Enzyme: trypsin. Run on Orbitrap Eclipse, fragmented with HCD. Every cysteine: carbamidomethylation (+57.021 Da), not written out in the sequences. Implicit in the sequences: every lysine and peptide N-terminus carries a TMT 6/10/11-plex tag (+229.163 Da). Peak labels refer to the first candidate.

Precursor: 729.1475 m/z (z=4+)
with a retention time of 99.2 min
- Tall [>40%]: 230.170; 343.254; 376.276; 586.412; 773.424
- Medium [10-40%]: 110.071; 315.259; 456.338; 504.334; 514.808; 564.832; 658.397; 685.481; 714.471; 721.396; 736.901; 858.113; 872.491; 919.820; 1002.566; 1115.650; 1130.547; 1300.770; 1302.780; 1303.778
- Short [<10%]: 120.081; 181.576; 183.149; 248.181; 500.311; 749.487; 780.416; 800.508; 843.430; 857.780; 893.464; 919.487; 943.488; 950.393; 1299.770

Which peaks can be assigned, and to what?
120.081: immonium F, 230.170: cleaved tag, 315.259: a1+, 343.254: b1+, 376.276: y1+, 500.311: y6++, 504.334: y2+, 514.808: b7++, 564.832: y7++, 714.471: y4+, 721.396: y10++, 736.901: b11++, 749.487: b5-NH3+, 780.416: b12++, 843.430: y12++, 857.780: y20+++, 858.113: y20+++ iso1, 893.464: b14++, 943.488: y14++, 1115.650: b8+

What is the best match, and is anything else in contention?
LPLGRFDSLEDSPEEREPLQK (98%)
Probably co-isolated: ILSDDVPIK [z=2] - 456.338: b2+, 586.412: y3+, 658.397: b4+, 685.481: y4+, 773.424: b5+, 800.508: y5+, 872.491: b6+, 1002.566: y7+